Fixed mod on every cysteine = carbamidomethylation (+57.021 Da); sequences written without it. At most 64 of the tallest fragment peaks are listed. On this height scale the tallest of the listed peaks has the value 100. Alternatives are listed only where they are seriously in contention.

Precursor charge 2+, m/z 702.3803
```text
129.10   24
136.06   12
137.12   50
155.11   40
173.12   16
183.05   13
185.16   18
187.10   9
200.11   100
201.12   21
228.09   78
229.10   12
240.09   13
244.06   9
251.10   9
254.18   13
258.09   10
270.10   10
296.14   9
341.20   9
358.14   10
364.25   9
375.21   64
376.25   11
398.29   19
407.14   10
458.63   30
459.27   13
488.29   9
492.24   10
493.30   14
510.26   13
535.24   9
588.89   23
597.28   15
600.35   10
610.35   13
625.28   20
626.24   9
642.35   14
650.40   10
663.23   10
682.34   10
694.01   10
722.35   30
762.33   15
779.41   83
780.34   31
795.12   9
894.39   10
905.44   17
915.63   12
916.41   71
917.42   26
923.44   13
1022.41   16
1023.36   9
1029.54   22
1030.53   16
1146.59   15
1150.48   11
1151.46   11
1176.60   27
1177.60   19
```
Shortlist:
- NIFLHGPDQQVK[+8.0142] (prob. 99%)
Theoretical neutral mass: 1402.7448 Da
Bonds covered: 9 of 11
From protein: Eukaryotic translation initiation factor 2-alpha kinase 1 (EIF2AK1, Q9BQI3)
Residues: 447-458
Precursor neutral mass: 1402.746 Da
Order taken from the database: N1-I2, P7-D8
Ions assigned: 137.12 is y1-H2O | 155.11 is y1 | 200.11 is a2 | 228.09 is b2 | 254.18 is y2 | 358.14 is b3-NH3 | 364.25 is y3-H2O | 375.21 is b3 | 376.25 is b3 isotope | 488.29 is b4 | 492.24 is y4-H2O | 493.30 is y4-NH3 | 510.26 is y4 | 588.89 is y10^2 | 597.28 is a5 | 625.28 is y5 or b5 | 682.34 is b6 | 722.35 is y6 | 762.33 is b7-NH3 or y7-NH3 | 779.41 is y7 | 780.34 is y7 isotope | 894.39 is b8 | 916.41 is y8 | 917.42 is y8 isotope | 1022.41 is b9 | 1023.36 is b9 isotope | 1029.54 is y9 | 1030.53 is y9 isotope | 1150.48 is b10 | 1176.60 is y10 | 1177.60 is y10 isotope

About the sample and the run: The sample was sourced from Homo sapiens. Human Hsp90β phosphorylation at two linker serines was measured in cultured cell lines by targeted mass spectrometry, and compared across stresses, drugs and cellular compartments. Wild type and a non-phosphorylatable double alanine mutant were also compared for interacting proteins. Spectra from Orbitrap Fusion. Low-resolution MS/MS; allow 0.5 m/z on fragment masses.